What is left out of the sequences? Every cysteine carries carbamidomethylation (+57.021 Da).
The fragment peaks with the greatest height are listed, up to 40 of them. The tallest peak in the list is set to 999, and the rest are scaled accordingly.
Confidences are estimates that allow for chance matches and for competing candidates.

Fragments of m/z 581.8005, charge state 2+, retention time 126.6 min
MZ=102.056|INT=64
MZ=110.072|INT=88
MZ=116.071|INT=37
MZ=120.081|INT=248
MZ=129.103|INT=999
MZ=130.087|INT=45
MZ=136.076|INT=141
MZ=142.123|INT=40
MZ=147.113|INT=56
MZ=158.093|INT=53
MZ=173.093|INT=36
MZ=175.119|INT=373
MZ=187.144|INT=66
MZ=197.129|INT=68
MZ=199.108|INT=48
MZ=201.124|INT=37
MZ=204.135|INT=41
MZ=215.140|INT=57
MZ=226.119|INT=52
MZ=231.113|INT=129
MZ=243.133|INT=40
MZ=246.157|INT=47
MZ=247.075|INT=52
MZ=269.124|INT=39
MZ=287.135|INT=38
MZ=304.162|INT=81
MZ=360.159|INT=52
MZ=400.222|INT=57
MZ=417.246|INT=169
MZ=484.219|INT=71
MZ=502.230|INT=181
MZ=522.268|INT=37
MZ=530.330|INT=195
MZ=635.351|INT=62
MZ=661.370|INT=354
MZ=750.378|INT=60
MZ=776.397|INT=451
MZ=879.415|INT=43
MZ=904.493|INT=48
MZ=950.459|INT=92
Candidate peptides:
1) [Gln->pyro-Glu]-QFKDMLLER (99%)
Molecular formula: C52H83N13O15S
Mass error: +1.0 ppm
From protein: Transcription elongation regulator 1 (TCERG1, O14776)
Position in protein: 665-673
Precursor neutral mass: 1161.586 Da
Marked peaks: {"immonium E": 102.056, "immonium F": 120.081, "y1-NH3": 158.093, "y1": 175.119, "internal-LE-CO": 215.140, "a2": 231.113, "internal-LE": 243.133, "internal-DM": 247.075, "y2-NH3": 287.135, "y2": 304.162, "internal-DML": 360.159, "y3-NH3": 400.222, "y3": 417.246, "b4-H2O": 484.219, "b4": 502.230, "y4": 530.330, "y5": 661.370, "y6": 776.397, "y7": 904.493}

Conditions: The specimen is from Homo sapiens. Experimental condition: material: peripheral blood mononuclear cells; treatment: inflammatory stimulation plus dexamethasone; extract: nuclear proteins; method: Q Exactive LC-MS/MS. The peptides come from proteins digested with trypsin. MS2 fragmentation method: HCD.